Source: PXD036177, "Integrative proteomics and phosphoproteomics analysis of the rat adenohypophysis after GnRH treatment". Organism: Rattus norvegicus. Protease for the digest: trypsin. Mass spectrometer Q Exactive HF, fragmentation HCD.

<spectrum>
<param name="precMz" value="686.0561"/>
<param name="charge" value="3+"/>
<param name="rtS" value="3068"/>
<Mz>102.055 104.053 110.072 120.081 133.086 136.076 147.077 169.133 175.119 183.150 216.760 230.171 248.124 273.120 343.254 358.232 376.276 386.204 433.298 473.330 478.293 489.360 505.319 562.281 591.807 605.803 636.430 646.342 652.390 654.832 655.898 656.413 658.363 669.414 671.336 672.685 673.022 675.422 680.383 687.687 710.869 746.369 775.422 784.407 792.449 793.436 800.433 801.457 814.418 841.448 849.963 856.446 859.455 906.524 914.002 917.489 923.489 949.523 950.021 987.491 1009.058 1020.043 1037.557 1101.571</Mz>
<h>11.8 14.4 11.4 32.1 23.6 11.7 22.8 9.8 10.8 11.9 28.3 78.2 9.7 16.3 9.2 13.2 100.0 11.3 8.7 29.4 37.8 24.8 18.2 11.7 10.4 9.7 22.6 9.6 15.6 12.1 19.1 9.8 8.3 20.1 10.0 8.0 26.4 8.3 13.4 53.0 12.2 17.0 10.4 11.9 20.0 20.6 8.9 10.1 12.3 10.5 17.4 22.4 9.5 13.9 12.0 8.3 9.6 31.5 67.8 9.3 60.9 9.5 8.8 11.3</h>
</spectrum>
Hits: no peptide assigned
Observed mass: 2055.146 Da